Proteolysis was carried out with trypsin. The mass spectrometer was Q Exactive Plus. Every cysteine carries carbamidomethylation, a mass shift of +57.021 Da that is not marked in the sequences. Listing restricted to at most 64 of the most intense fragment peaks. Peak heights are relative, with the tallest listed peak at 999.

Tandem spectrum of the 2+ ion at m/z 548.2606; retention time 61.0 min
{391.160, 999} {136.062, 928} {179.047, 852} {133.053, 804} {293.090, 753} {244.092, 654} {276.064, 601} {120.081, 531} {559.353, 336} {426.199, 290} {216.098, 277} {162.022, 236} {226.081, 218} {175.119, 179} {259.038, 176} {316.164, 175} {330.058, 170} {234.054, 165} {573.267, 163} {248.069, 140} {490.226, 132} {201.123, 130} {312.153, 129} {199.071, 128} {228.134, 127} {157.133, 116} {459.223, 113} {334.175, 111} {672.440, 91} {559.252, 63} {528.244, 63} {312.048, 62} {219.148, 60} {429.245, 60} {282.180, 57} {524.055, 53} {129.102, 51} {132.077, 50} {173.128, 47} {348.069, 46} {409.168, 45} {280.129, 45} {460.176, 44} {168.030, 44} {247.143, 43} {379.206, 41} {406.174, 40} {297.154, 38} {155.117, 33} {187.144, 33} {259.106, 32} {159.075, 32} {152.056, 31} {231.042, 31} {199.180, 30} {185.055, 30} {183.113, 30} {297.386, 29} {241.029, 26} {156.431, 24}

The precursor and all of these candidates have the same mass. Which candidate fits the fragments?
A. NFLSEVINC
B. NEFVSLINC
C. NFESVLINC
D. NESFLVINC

NEFVSLINC (B). Ion types: b and y; matched: 3 for A, 6 for B, 4 for C and 4 for D.

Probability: 99%
Explained peaks:
y1: 179.047
y2: 293.090
y3: 406.174
b2: 244.092
b3: 391.160
b4: 490.226
y2-17: 276.064
b2-18: 226.081
b5-18: 559.252
a2: 216.098
SL-28 internal: 173.128
SL-18 internal: 183.113
SL internal: 201.123
FV-28 internal: 219.148
IN internal: 228.134
FV internal: 247.143
FVS-18 internal: 316.164
FVS internal: 334.175
immonium F: 120.081